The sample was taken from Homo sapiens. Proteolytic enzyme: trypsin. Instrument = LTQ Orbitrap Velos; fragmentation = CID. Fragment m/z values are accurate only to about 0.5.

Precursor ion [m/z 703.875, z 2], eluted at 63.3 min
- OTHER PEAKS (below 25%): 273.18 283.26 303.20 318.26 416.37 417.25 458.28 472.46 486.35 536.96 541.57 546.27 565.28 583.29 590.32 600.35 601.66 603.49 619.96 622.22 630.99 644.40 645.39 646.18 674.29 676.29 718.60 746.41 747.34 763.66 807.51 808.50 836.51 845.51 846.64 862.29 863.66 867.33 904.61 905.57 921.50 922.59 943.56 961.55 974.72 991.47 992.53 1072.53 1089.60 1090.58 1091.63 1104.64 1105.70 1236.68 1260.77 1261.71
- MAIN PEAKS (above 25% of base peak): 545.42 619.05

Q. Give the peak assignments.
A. 303.20 y2 +RQ; 416.37 y3 +L; 545.42 y4 +E; 644.40 y5 +V; 807.51 y6 +Y; 921.50 y7 +N; 1089.60 y9 +PA; 619.05 y10(2+) +F; 318.26 b3 +GLF; 600.35 b6 +PAN; 991.47 b9 +YVE; 1104.64 b10 +L; 1260.77 b11 +R; 630.99 b11(2+); 904.61 y7-NH3; 746.41 b7-NH3; 845.51 b8-NH3; 546.27 y4 isotope; 645.39 y5 isotope; 747.34 b7-NH3 isotope; 846.64 b8-NH3 isotope; 905.57 y7-NH3 isotope; 922.59 y7 isotope; 1090.58 y9 isotope; 1105.70 b10 isotope; 1261.71 b11 isotope

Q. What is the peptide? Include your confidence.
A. GLFPANYVELRQ
Confidence in the match: almost certain

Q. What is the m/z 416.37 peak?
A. m/z 416.37 is labelled y3, which refers to the last 3 residues (LRQ), charge 1+.